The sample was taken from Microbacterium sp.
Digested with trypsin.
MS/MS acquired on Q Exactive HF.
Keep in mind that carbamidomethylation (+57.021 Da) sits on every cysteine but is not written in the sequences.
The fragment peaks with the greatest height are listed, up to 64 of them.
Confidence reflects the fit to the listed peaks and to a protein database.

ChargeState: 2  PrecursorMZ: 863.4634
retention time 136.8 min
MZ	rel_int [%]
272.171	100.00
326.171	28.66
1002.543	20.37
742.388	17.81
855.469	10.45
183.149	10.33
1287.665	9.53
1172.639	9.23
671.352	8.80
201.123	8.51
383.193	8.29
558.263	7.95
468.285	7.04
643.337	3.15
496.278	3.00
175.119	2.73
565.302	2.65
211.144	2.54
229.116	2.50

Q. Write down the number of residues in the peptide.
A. The peptide has 16 residues.

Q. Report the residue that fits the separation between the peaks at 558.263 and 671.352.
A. It works out to 113.089, which fits leucine or isoleucine (L/I) (residue mass 113.084).

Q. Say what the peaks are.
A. 272.171 = y2; 326.171 = b3; 1002.543 = y9; 742.388 = y7; 855.469 = y8; 183.149 = int LP-28; 1287.665 = y12; 1172.639 = y11; 671.352 = y6; 201.123 = a2; 383.193 = int PLDG; 558.263 = y5; 496.278 = int PLDGL; 175.119 = y1; 211.144 = int LP; 229.116 = b2

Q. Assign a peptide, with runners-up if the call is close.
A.
1) DLPLDGLFIAIGNDPR, probability 0.99

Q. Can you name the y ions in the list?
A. y1, y2, y5, y6, y7, y8, y9, y11 and y12.

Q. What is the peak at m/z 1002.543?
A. For m/z 1002.543, the assignment is y9: the last 9 residues (FIAIGNDPR), charge 1+.